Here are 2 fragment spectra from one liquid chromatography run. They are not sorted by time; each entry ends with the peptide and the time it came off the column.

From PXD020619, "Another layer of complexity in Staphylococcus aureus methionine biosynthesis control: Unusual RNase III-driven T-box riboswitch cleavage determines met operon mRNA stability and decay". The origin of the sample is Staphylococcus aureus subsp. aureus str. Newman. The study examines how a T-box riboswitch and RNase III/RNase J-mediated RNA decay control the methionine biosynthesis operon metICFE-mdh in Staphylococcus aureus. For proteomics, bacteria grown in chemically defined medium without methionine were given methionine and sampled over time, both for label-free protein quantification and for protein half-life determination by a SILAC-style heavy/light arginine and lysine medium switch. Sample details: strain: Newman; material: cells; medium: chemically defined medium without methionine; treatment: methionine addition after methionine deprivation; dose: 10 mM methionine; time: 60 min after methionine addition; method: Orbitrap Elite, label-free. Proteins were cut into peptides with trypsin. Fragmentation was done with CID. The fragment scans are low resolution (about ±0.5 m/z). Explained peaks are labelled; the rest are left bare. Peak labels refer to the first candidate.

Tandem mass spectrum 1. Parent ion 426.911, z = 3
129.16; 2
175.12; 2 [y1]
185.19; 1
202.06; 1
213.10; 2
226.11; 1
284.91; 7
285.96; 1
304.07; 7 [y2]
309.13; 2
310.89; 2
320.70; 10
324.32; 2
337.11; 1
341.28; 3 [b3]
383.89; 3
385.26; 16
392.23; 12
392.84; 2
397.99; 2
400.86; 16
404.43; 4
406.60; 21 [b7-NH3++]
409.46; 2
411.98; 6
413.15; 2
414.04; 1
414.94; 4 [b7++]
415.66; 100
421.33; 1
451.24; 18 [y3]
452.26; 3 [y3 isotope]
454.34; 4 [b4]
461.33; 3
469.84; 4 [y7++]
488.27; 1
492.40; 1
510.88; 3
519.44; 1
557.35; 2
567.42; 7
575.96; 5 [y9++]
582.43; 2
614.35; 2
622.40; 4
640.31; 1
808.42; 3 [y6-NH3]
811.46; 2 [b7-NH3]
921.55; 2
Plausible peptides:
- KLVIQT[-18.0106]YFER 90%
Retention time: 68.0 min

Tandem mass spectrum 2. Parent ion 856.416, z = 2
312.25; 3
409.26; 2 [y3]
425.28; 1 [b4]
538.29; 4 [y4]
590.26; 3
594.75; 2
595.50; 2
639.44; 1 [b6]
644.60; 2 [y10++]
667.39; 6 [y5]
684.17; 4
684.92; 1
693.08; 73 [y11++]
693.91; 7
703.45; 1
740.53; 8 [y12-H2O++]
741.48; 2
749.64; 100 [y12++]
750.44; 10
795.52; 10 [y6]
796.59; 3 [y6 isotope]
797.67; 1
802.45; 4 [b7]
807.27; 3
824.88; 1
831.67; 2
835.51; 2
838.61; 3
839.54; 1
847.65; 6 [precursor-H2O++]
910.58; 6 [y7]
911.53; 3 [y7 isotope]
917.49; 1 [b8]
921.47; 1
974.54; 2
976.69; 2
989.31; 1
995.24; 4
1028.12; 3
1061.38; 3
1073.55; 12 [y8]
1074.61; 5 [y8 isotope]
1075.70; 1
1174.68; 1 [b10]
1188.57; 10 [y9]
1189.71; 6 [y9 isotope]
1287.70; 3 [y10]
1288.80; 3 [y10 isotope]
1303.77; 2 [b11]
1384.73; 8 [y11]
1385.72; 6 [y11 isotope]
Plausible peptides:
- VDLPVDYDKEEFSR 99%
Retention time: 77.8 min